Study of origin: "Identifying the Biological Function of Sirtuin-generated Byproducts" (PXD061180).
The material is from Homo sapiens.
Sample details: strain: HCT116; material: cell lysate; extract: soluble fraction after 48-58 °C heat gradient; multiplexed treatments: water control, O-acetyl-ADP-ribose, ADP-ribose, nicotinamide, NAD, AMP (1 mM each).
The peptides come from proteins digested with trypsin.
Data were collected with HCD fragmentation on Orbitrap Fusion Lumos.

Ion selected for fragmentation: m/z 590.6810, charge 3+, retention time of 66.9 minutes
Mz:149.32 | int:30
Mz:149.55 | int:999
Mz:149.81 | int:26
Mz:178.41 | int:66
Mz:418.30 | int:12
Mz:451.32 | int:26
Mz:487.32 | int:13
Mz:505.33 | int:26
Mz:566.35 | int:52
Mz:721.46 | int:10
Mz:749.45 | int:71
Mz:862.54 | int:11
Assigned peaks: 451.32 -> y1 | 566.35 -> y2 | 418.30 -> b1 | 505.33 -> b2 | 749.45 -> b4 | 862.54 -> b5 | 487.32 -> b2-H2O | 721.46 -> a4
Top hit: [+304.2071]-LSPFIENVDK[+304.2071]
Probability correct: 99%
Molecular formula: C69[13C]14H134N14[15N]4O23
Calculated mass: 1769.0220 Da
Explained intensity: 16%
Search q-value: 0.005
Organism: Homo sapiens
Order taken from the database: P3-F4, E6-V8